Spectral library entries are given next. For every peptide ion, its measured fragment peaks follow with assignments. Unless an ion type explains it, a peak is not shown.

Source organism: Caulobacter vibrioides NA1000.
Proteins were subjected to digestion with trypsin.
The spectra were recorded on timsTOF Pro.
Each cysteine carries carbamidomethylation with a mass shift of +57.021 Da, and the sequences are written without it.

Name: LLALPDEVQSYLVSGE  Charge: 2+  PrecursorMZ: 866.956
	picco 292.114 int. 0.10 [y3]
	picco 298.210 int. 0.84 [b3]
	picco 383.298 int. 0.51 [a4]
	picco 391.181 int. 0.35 [y4]
	picco 411.298 int. 0.19 [b4]
	picco 441.198 int. 0.13 [internal PDEV]
	picco 504.262 int. 0.67 [y5]
	picco 667.328 int. 0.37 [y6]
	picco 752.407 int. 0.36 [b7]
	picco 833.483 int. 0.15 [b8-H2O]
	picco 882.418 int. 0.23 [y8]
	picco 979.547 int. 0.29 [b9]
	picco 1048.566 int. 0.45 [b10-H2O]
	picco 1066.561 int. 0.21 [b10]
	picco 1229.648 int. 0.65 [b11]
	picco 1324.727 int. 0.09 [b12-H2O]
	picco 1342.714 int. 1.00 [b12]
Confidence: 99%

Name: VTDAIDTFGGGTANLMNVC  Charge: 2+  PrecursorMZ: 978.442
	picco 316.145 int. 0.38 [b3]
	picco 392.156 int. 1.00 [y3]
	picco 472.273 int. 0.15 [a5]
	picco 500.279 int. 0.20 [b5]
	picco 597.288 int. 0.15 [b6-H2O]
	picco 619.251 int. 0.18 [y5-NH3]
	picco 636.283 int. 0.22 [y5]
	picco 716.357 int. 0.14 [b7]
	picco 750.321 int. 0.34 [y6]
	picco 821.370 int. 0.25 [y7]
	picco 835.418 int. 0.12 [a8]
	picco 863.411 int. 0.83 [b8]
	picco 1034.484 int. 0.14 [b11]
	picco 1036.461 int. 0.13 [y10]
	picco 1093.486 int. 0.63 [y11]
	picco 1135.526 int. 0.13 [b12]
	picco 1223.525 int. 0.13 [y12-NH3]
	picco 1240.535 int. 0.59 [y12]
Confidence: 99%

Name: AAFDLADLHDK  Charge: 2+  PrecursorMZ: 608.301
	picco 229.118 int. 0.05 [internal DL]
	picco 262.137 int. 0.14 [y2]
	picco 290.152 int. 0.06 [b3]
	picco 366.175 int. 0.03 [internal DLH]
	picco 399.206 int. 0.07 [y3]
	picco 405.177 int. 0.17 [b4]
	picco 406.221 int. 0.07 [y7++]
	picco 437.217 int. 0.10 [internal ADLH]
	picco 447.225 int. 0.03 [internal AFDL]
	picco 463.725 int. 0.13 [y8++]
	picco 512.280 int. 0.23 [y4]
	picco 518.256 int. 0.05 [b5]
	picco 572.792 int. 0.08 [y10++]
	picco 589.296 int. 0.05 [b6]
	picco 599.783 int. 0.06 [precursor-NH3++]
	picco 627.310 int. 0.16 [y5]
	picco 680.343 int. 0.04 [y6-H2O]
	picco 698.342 int. 1.00 [y6]
	picco 704.312 int. 0.05 [b7]
	picco 811.435 int. 0.34 [y7]
	picco 926.462 int. 0.57 [y8]
	picco 1055.522 int. 0.03 [y9-H2O]
	picco 1073.526 int. 0.88 [y9]
Confidence: 99%